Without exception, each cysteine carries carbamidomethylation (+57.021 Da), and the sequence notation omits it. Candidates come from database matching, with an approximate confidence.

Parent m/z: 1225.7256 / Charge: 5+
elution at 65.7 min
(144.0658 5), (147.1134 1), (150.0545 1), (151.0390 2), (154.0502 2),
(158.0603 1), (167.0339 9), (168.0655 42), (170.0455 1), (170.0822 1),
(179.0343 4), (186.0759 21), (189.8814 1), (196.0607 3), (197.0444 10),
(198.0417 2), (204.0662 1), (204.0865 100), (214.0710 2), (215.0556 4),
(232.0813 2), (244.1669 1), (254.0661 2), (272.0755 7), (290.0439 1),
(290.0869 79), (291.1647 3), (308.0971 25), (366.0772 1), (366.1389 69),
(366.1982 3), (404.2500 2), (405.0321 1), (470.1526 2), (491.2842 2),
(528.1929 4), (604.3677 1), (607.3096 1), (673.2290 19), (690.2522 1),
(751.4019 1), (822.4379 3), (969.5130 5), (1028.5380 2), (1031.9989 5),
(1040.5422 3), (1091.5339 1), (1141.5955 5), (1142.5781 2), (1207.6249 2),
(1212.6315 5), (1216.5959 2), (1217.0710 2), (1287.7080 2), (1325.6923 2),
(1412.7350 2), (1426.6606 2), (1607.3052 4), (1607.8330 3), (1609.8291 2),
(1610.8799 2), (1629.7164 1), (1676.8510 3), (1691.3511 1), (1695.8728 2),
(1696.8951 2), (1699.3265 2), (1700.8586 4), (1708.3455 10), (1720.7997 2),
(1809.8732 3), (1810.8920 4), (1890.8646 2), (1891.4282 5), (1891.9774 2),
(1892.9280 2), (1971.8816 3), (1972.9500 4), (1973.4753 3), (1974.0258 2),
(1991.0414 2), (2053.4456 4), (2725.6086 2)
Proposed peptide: ELVHQSNTSNIFFSPVSIATAFAM(+15.99)LSLGSK, glycosylated (about 2910 Da of glycan, composition uncertain), taking the precursor as the M+2 isotope peak (prob. 90%)
Precursor neutral mass: 6123.592 Da
Peak assignments: 147.1134 -> y1+ +K, 291.1647 -> y3+ +GS, 404.2500 -> y4+ +L, 491.2842 -> y5+ +S, 604.3677 -> y6+ +L, 751.4019 -> y7+ +M(+15.99), 822.4379 -> y8+ +A, 969.5130 -> y9+ +F, 1040.5422 -> y10+ +A, 1141.5955 -> y11+ +T, 1212.6315 -> y12+ +A, 1325.6923 -> y13+ +I, 1412.7350 -> y14+ +S, 1695.8728 -> y17+ +SPV, 1028.5380 -> y29+++, 607.3096 -> b5+, 144.0658 -> HexNAc fragment oxonium, 168.0655 -> HexNAc-2H2O oxonium, 186.0759 -> HexNAc-H2O oxonium, 204.0865 -> HexNAc oxonium, 290.0869 -> NeuGc-H2O oxonium, 308.0971 -> NeuGc oxonium, 366.1389 -> HexHexNAc oxonium, 528.1929 -> Hex2HexNAc oxonium, 1708.3455 -> Y1++, 1809.8732 -> Y2++

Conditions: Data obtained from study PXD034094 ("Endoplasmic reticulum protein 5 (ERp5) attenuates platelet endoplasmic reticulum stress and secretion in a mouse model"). The sample is from Mus musculus. Washed mouse platelets stimulated with thrombin (0.5 U/ml, 5 min); releasate and pellet lysed in SDC, reduced, alkylated, trypsin-digested, StageTip cleanup; nanoLC C18 50 cm, 70 min gradient, Orbitrap DDA top-20 HCD. Sample conditions: genotype: wild type; material: platelet releasate; treatment: thrombin 0.5 U/ml; time: 5 min; sex: male. Digestion enzyme: trypsin. Peptides were fragmented with HCD and the spectra were recorded on Q Exactive HF.